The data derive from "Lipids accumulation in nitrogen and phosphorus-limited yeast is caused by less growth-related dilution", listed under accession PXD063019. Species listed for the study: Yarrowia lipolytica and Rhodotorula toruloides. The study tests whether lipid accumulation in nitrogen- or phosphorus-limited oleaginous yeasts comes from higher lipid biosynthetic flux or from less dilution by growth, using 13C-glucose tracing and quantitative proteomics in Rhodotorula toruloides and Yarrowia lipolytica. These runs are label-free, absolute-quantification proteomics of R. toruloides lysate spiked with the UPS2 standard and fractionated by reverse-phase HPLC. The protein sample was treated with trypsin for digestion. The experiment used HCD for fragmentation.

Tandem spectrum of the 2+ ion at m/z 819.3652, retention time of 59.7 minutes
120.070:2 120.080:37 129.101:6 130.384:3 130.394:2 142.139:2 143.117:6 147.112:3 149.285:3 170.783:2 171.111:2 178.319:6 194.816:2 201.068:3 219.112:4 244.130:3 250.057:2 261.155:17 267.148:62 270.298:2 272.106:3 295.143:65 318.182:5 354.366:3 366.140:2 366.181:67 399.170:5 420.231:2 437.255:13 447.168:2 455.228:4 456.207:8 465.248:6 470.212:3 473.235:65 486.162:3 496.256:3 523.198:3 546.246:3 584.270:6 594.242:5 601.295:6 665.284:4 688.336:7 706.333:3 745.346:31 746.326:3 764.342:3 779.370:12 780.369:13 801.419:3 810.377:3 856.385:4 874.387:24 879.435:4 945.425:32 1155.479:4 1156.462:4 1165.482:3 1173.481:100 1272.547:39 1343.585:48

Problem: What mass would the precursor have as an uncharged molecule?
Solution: (m/z − 1.00728) × 2 = 1636.716 Da.

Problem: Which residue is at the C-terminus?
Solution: K, that is, lysine.

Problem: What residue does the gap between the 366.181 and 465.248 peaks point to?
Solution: Here the gap is 99.067, a match for valine (V) with its residue mass of 99.068.

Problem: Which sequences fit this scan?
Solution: FFAVC(+125.05)AEGSQPDNK
Match confidence: very strong

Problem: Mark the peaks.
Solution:
m/z 147.112: y1
m/z 261.155: y2
m/z 473.235: y4
m/z 601.295: y5
m/z 745.346: y7
m/z 874.387: y8
m/z 945.425: y9
m/z 1173.481: y10
m/z 1272.547: y11
m/z 1343.585: y12
m/z 295.143: b2
m/z 366.181: b3
m/z 465.248: b4
m/z 764.342: b6
m/z 129.101: y1-H2O
m/z 244.130: y2-NH3
m/z 455.228: y4-H2O
m/z 456.207: y4-NH3
m/z 584.270: y5-NH3
m/z 856.385: y8-H2O
m/z 1155.479: y10-H2O
m/z 1156.462: y10-NH3
m/z 746.326: b6-H2O
m/z 267.148: a2
m/z 437.255: a4
m/z 143.117: internal AV-CO
m/z 171.111: internal AV
m/z 219.112: internal FA
m/z 318.182: internal FAV
m/z 399.170: internal AVC(+125.05)
m/z 486.162: internal C(+125.05)AEG
m/z 120.080: imm. F

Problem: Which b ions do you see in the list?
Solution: b2, b3, b4 and b6.

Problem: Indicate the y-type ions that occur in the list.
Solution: y1, y2, y4, y5, y7, y8, y9, y10, y11 and y12.